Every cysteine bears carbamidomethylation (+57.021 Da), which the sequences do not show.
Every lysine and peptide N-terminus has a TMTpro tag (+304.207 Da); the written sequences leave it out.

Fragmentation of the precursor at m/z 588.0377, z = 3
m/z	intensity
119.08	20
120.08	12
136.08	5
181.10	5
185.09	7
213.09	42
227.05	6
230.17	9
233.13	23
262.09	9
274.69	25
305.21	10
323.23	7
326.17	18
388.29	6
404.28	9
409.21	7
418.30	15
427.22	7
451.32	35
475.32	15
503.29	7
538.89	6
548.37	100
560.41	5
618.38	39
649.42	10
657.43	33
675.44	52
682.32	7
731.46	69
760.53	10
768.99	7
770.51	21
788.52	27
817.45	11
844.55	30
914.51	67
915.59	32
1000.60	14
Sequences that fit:
1) LGLSIPDLTPK, secure, 99%
Mods: only the fixed ones
Precursor mass error: +0.9 ppm
Explained intensity: 53%
Neutral mass: 1761.091 Da
Interpreted peaks:
119.08	20	?
120.08	12	?
136.08	5	?
181.10	5	?
185.09	7	internal-PD-CO
213.09	42	internal-PD
227.05	6	?
230.17	9	?
233.13	23	?
262.09	9	?
274.69	25	y_2^2+
305.21	10	tag ion
323.23	7	?
326.17	18	internal-IPD
388.29	6	?
404.28	9	?
409.21	7	?
418.30	15	b_1
427.22	7	internal-PDLT
451.32	35	y_1
475.32	15	b_2
503.29	7	?
538.89	6	?
548.37	100	y_2
560.41	5	a_3
618.38	39	?
649.42	10	y_3
657.43	33	b_4-H2O
675.44	52	b_4
682.32	7	?
731.46	69	?
760.53	10	a_5
768.99	7	?
770.51	21	b_5-H2O
788.52	27	b_5
817.45	11	?
844.55	30	?
914.51	67	?
915.59	32	?
1000.60	14	b_7

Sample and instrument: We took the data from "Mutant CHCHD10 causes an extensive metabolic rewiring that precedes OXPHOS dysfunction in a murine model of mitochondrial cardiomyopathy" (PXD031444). The origin of the sample is Mus musculus. Conditions of this sample: material: heart. Protease for the digest: trypsin. The instrument in this experiment was Orbitrap Fusion Lumos; ions were fragmented by HCD.